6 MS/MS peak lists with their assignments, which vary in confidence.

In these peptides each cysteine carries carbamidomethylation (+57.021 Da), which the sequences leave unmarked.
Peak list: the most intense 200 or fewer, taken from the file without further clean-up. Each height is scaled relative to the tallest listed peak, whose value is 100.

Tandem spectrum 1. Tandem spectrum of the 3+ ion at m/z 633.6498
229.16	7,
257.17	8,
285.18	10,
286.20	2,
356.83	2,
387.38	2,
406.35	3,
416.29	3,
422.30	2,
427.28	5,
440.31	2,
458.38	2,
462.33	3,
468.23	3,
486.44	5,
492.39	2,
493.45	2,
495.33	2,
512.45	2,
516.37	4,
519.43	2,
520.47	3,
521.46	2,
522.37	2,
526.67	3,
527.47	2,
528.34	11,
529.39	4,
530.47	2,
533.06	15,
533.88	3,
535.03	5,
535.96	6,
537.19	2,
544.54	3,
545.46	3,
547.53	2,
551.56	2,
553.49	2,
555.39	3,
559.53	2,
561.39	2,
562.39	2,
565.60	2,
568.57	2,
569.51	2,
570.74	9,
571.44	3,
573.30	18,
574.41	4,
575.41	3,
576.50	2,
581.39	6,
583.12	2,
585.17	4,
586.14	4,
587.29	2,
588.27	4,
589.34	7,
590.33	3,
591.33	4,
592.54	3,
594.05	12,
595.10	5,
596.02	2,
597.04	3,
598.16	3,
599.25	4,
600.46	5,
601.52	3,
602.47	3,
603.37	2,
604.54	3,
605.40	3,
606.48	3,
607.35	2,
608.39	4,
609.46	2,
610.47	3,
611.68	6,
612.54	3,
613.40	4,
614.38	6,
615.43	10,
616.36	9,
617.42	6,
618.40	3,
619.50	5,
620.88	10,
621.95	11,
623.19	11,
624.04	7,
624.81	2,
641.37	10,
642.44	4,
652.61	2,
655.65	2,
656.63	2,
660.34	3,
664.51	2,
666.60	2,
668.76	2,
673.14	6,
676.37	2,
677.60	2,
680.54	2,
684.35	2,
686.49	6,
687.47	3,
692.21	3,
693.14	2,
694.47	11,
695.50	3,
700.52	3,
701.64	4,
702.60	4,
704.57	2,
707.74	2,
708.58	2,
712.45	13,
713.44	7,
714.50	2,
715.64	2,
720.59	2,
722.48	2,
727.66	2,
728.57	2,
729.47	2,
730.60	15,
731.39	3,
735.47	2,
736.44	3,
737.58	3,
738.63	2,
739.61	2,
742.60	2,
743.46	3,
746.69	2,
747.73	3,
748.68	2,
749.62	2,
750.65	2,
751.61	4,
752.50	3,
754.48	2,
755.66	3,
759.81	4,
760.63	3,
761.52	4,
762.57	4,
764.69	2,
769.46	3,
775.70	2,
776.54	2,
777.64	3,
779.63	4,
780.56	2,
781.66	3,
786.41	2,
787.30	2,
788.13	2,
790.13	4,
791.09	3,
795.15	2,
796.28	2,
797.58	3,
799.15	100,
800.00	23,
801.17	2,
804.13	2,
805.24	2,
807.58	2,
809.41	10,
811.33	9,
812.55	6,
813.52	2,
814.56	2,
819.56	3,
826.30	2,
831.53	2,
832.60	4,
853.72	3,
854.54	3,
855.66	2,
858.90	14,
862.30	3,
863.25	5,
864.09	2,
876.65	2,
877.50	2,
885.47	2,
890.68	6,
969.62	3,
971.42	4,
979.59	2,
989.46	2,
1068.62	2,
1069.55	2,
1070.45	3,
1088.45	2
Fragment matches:
* 427.28 = y3
* 528.34 = y4
* 641.37 = y5
* 712.45 = y6
* 811.33 = y7
* 1068.62 = y10
* 730.60 = y13^2
* 799.15 = y14^2
* 533.06 = y14^3
* 570.74 = y15^3
* 440.31 = b3
* 555.39 = b4
* 694.47 = y6-H2O
* 285.18 = b2-H2O
* 620.88 = b11-H2O^2
* 529.39 = y4 isotope
* 642.44 = y5 isotope
* 695.50 = y6-H2O isotope
* 713.44 = y6 isotope
Candidate: (+42.01)-FLHDFEGTVVAITHDR (confidence 0.70)
Measured neutral mass: 1897.928 Da

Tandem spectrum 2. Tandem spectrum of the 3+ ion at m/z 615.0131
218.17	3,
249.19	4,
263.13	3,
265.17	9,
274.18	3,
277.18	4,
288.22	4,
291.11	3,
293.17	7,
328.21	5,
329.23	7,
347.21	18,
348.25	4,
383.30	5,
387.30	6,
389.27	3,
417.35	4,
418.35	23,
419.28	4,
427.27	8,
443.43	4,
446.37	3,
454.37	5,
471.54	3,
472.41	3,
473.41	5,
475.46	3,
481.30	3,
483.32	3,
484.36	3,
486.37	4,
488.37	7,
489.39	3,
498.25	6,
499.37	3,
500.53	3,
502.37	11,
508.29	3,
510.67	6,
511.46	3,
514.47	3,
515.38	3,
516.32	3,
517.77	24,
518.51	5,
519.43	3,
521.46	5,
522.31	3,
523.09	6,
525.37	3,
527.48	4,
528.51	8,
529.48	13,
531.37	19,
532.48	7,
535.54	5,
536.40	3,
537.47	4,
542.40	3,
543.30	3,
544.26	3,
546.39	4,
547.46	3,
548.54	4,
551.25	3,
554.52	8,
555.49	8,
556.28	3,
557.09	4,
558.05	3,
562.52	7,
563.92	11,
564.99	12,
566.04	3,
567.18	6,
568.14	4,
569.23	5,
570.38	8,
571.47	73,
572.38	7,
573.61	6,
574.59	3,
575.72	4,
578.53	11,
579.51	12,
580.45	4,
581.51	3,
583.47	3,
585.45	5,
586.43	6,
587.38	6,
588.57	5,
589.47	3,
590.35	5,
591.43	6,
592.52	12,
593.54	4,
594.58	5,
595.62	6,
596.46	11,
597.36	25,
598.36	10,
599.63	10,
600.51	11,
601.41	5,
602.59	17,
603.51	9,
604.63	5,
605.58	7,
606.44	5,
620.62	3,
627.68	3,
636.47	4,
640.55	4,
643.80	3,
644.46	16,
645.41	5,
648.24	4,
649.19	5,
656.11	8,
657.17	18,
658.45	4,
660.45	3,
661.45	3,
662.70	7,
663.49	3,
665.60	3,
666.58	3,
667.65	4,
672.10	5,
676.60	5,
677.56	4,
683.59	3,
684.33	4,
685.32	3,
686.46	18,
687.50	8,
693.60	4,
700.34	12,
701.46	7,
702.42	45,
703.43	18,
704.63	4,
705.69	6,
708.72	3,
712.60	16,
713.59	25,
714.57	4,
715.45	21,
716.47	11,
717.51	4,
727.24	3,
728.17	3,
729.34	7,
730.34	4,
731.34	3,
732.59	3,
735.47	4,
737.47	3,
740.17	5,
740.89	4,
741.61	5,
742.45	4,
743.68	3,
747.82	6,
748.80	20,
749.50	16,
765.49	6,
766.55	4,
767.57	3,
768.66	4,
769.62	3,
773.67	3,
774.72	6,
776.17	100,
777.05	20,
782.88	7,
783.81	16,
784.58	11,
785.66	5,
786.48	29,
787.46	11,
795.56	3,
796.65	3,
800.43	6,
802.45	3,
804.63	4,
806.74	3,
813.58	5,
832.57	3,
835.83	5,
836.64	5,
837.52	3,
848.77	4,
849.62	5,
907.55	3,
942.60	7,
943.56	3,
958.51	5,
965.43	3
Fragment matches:
* 218.17 = y2
* 347.21 = y3
* 418.35 = y4
* 531.37 = y5
* 644.46 = y6
* 715.45 = y7
* 786.48 = y8
* 942.60 = y10
* 571.47 = y12^2
* 277.18 = b2
* 702.42 = b6
* 958.51 = b9
* 529.48 = b10^2
* 564.99 = b11^2
* 600.51 = b12^2
* 657.17 = b13^2
* 713.59 = b14^2
* 419.28 = y4 isotope
* 532.48 = y5 isotope
* 645.41 = y6 isotope
* 703.43 = b6 isotope
* 716.47 = y7 isotope
* 787.46 = y8 isotope
* 943.56 = y10 isotope
Candidate: YIP(+15.99)QAIAQGVAAIIAEAK (confidence 0.60)
Measured neutral mass: 1842.017 Da

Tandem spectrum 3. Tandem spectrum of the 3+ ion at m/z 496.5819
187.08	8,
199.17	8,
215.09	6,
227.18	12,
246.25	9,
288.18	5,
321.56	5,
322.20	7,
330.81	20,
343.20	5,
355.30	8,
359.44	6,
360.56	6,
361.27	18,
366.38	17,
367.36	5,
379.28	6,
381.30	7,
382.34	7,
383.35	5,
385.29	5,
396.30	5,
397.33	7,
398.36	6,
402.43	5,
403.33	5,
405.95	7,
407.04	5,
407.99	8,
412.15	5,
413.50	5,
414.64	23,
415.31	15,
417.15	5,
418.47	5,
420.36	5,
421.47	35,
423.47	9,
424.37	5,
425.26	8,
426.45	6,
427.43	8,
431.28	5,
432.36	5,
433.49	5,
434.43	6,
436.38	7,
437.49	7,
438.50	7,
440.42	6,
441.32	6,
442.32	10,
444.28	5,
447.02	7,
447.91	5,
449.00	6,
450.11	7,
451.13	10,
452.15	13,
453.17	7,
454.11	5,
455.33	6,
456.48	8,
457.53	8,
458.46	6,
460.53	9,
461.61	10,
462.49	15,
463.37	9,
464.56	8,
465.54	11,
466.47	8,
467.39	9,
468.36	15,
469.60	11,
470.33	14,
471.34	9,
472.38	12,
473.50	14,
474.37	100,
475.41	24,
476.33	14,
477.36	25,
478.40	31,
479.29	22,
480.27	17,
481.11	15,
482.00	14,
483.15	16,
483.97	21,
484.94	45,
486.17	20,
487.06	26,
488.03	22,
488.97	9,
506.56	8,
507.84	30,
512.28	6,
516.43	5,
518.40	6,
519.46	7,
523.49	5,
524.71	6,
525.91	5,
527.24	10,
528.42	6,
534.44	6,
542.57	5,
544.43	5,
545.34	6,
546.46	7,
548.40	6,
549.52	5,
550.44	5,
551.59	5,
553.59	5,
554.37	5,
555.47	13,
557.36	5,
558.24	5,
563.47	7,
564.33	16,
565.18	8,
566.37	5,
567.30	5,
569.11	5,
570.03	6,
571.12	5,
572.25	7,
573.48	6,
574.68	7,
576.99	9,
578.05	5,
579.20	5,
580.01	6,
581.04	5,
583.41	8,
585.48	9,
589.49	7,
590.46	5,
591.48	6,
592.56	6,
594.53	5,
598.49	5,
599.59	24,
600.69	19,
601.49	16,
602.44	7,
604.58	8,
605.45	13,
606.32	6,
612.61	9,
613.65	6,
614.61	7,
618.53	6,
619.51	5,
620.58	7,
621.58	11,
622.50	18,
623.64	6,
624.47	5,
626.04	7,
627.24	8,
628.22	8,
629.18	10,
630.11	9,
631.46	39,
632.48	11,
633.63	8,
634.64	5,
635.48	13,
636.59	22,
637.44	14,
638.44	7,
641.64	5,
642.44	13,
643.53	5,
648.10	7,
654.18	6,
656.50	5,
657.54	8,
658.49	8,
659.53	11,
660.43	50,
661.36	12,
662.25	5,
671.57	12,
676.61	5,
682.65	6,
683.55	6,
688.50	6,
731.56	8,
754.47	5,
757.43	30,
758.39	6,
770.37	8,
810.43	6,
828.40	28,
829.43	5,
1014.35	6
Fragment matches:
* 246.25 = y2
* 361.27 = y3
* 474.37 = y4
* 660.43 = y5
* 731.56 = y6
* 366.38 = y6^2
* 631.46 = y12^2
* 227.18 = b2
* 355.30 = b4
* 470.33 = b5
* 757.43 = b8
* 828.40 = b9
* 507.84 = b10^2
* 564.33 = b11^2
* 671.57 = b13^2
* 442.32 = a5
* 642.44 = b7 or y5-H2O
* 475.41 = y4 isotope
* 661.36 = y5 isotope
* 758.39 = b8 isotope
Candidate: IIGADN(+0.98)GDAWIDVK (confidence 0.50); IIGADN(+0.98)GDAWLDVK (confidence 0.50)
I/L variants: identical fragment masses.
Measured neutral mass: 1486.724 Da

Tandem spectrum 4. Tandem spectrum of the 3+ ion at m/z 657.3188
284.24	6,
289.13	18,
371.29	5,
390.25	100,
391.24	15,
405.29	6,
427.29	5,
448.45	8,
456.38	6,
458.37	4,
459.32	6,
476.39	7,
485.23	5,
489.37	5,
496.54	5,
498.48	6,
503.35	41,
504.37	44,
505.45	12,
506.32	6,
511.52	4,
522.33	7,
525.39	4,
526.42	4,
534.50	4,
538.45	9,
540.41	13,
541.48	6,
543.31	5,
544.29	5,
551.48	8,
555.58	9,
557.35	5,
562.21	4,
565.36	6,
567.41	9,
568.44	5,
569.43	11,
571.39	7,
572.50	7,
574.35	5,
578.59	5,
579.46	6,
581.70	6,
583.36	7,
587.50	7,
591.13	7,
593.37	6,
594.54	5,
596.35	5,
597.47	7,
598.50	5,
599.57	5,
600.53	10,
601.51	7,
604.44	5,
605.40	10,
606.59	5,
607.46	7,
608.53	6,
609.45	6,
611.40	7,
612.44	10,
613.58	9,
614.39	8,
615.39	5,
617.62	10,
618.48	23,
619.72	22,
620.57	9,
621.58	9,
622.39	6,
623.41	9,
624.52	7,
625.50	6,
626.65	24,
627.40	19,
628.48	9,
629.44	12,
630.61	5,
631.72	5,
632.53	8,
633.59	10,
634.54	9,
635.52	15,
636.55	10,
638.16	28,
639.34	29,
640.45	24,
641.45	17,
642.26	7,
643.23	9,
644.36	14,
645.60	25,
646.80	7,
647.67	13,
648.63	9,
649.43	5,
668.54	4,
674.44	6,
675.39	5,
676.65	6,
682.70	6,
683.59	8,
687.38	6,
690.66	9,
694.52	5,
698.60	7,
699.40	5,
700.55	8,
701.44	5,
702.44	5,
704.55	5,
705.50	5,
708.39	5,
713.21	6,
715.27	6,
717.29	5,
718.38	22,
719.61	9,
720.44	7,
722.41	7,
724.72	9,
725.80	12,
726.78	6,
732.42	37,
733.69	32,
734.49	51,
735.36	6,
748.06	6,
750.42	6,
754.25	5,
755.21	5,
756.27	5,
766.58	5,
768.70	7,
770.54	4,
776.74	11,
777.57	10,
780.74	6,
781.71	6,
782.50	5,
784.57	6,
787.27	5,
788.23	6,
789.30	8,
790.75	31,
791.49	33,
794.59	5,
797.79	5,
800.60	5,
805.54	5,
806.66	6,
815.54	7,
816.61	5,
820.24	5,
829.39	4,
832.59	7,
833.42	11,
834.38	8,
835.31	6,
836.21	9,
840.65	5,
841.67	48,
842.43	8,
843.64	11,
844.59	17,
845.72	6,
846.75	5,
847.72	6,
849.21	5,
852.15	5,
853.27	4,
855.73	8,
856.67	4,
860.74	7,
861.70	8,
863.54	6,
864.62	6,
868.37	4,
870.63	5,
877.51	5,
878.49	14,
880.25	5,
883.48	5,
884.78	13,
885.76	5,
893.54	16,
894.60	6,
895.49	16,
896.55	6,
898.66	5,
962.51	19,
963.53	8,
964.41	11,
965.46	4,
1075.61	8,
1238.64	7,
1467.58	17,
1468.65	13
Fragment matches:
* 289.13 = y3
* 390.25 = y4
* 503.35 = y5
* 732.42 = y7
* 895.49 = y8
* 569.43 = y10^2
* 683.59 = y12^2
* 733.69 = y13^2
* 893.54 = y16^2
* 284.24 = b3
* 504.37 = b5
* 605.40 = b6
* 718.38 = b7
* 833.42 = b8
* 962.51 = b9
* 1075.61 = b10
* 538.45 = b10^2
* 1238.64 = b11
* 1467.58 = b13
* 734.49 = b13^2
* 790.75 = b14^2
* 841.67 = b15^2
* 618.48 = y6 or y11-NH3^2
* 391.24 = y4 isotope
* 505.45 = b5 isotope
* 896.55 = y8 isotope
* 963.53 = b9 isotope
* 1468.65 = b13 isotope
Candidate: LAVGYTLDELM(+31.99)NDITGGR (confidence 0.90)
Modifications: dioxidation on M11
Mass error: -5.9 ppm
Explained intensity: 33%
Measured neutral mass: 1968.935 Da

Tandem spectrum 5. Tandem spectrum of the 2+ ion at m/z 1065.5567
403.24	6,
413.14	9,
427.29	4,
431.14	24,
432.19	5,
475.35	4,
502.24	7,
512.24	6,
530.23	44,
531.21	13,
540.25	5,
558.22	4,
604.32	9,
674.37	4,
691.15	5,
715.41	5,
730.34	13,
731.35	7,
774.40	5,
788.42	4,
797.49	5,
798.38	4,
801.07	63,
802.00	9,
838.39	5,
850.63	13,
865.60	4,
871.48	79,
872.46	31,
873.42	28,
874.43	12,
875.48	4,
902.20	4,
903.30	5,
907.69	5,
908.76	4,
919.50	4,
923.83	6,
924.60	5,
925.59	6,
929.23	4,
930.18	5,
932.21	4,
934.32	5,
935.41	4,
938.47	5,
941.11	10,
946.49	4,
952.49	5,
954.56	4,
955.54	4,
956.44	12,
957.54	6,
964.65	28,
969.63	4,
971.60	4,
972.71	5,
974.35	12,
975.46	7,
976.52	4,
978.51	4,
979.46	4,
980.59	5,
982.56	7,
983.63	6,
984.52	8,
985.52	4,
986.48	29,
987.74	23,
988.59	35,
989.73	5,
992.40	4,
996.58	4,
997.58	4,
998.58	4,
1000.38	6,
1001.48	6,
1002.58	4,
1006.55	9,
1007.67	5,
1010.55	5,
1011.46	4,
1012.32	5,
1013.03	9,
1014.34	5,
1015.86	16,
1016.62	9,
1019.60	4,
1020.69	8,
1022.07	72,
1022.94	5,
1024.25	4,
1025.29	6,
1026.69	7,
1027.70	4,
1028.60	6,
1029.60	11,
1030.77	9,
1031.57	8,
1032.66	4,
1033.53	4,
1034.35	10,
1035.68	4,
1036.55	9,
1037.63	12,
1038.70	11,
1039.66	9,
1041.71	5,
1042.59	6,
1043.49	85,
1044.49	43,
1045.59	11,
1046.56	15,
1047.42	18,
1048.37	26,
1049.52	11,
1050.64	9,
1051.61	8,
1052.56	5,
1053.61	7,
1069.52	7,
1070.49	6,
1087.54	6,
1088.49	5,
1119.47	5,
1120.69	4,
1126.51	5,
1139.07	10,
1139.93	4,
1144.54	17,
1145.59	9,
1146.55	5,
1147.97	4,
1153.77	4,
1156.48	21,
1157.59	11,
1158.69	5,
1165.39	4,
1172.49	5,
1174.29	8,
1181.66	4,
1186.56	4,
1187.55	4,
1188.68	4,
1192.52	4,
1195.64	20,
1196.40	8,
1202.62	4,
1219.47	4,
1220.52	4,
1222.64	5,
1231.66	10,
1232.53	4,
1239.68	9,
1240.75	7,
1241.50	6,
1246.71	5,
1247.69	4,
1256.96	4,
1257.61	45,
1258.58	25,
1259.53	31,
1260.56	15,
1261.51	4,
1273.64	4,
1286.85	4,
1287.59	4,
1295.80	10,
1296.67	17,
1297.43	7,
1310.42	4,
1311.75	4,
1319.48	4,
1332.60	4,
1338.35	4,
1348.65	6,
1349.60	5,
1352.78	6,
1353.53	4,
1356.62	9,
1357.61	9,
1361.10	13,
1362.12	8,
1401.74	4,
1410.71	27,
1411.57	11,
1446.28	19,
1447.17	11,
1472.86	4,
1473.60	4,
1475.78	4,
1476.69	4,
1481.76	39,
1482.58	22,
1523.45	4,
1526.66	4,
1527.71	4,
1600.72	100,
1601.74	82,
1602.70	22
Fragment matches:
* 604.32 = y5
* 871.48 = y8
* 986.48 = y9
* 1043.49 = y10
* 1156.48 = y11
* 1257.61 = y12
* 1600.72 = y15
* 801.07 = y15^2
* 850.63 = y16^2
* 431.14 = b4
* 530.23 = b5
* 873.42 = b8
* 974.35 = b9
* 1087.54 = b10
* 1144.54 = b11
* 1259.53 = b12
* 1526.66 = b15
* 413.14 = b4-H2O
* 512.24 = b5-H2O
* 956.44 = b9-H2O
* 1069.52 = b10-H2O
* 1126.51 = b11-H2O
* 502.24 = a5
* 946.49 = a9
* 1356.62 = b13 or y13
* 432.19 = b4 isotope
* 531.21 = b5 isotope
* 872.46 = y8 isotope
* 874.43 = b8 isotope
* 957.54 = b9-H2O isotope
* 975.46 = b9 isotope
* 1044.49 = y10 isotope
* 1088.49 = b10 isotope
* 1145.59 = b11 isotope
* 1157.59 = y11 isotope
* 1258.58 = y12 isotope
* 1260.56 = b12 isotope
* 1527.71 = b15 isotope
* 1601.74 = y15 isotope
Candidate: (+26.02)-EGAFVPFVTLGDPGIEQSLK (confidence 0.85)
Modifications: an acetaldehyde adduct on the N-terminus
Mass error: -2.6 ppm
Explained intensity: 43%
Measured neutral mass: 2129.099 Da

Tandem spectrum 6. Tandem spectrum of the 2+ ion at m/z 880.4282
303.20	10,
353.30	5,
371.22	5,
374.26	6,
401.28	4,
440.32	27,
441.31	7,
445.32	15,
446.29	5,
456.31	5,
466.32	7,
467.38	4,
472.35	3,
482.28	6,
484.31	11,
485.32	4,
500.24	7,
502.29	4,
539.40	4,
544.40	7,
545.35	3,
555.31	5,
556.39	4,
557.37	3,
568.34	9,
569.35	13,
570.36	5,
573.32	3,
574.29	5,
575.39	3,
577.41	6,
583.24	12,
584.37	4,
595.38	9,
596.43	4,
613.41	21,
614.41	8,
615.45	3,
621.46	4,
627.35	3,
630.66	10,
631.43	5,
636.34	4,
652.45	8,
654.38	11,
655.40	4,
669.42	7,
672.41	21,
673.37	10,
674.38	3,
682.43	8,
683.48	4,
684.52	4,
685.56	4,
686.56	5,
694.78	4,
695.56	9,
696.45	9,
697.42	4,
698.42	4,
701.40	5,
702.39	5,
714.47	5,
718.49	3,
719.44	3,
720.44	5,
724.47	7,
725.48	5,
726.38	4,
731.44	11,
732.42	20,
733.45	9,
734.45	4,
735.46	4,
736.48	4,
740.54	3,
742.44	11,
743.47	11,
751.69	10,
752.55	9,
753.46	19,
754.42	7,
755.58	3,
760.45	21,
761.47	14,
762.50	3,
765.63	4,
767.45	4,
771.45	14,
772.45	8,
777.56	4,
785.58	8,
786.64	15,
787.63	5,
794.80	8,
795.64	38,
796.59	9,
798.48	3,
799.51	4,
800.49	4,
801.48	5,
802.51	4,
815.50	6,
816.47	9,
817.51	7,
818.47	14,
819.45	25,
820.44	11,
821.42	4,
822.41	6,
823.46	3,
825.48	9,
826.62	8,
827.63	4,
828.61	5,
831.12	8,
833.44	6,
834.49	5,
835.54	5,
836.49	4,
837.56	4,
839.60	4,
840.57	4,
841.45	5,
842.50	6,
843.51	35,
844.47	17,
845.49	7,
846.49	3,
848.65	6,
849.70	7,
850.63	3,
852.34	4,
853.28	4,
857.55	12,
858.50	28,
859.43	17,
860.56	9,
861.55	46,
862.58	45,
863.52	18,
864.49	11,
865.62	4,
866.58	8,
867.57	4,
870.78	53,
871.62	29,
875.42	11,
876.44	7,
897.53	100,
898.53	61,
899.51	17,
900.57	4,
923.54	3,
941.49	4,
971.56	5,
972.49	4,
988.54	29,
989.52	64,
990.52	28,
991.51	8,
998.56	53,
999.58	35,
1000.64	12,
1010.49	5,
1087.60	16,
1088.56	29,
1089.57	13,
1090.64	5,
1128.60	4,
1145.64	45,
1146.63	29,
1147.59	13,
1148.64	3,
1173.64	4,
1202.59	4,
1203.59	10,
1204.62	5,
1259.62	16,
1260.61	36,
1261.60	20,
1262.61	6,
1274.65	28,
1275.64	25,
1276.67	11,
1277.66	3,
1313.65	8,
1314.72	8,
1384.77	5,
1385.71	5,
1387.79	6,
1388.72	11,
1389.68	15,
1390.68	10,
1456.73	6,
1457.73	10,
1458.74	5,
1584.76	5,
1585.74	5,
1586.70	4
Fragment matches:
* 303.20 = y3
* 440.32 = y4
* 569.35 = y5
* 732.42 = y6
* 819.45 = y7
* 989.52 = y9
* 1088.56 = y10
* 1203.59 = y11
* 1260.61 = y12
* 1389.68 = y13
* 695.56 = y13^2
* 795.64 = y15^2
* 831.12 = y16^2
* 371.22 = b4
* 500.24 = b5
* 672.41 = b7
* 771.45 = b8
* 941.49 = b10
* 1457.73 = b14
* 971.56 = y9-H2O
* 353.30 = b4-H2O
* 482.28 = b5-H2O
* 539.40 = b6-H2O
* 654.38 = b7-H2O
* 753.46 = b8-H2O
* 866.58 = b9-H2O
* 923.54 = b10-H2O
* 1173.64 = b12-H2O
* 472.35 = a5
* 441.31 = y4 isotope
* 570.36 = y5 isotope
* 655.40 = b7-H2O isotope
* 673.37 = b7 isotope
* 733.45 = y6 isotope
* 754.42 = b8-H2O isotope
* 772.45 = b8 isotope
* 820.44 = y7 isotope
* 867.57 = b9-H2O isotope
* 990.52 = y9 isotope
* 1089.57 = y10 isotope
* 1204.62 = y11 isotope
* 1261.60 = y12 isotope
* 1390.68 = y13 isotope
* 1458.74 = b14 isotope
Candidate: VASIEGDVLGSYQ(+0.98)HGAR (confidence 0.50); VASLEGDVLGSYQ(+0.98)HGAR (confidence 0.50)
I/L variants: identical fragment masses.
Measured neutral mass: 1758.842 Da

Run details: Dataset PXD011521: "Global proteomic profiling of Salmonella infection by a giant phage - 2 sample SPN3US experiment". The study profiles the proteome of Salmonella enterica serovar Typhimurium cells infected with the giant phage SPN3US. It compares them with an uninfected culture at 20 minutes post infection. Each sample's gel lane was cut into six slices that were analysed separately. The protease used was trypsin. Tandem mass spectra were obtained on LTQ Orbitrap Velos. The fragment scans are low resolution (about ±0.5 m/z).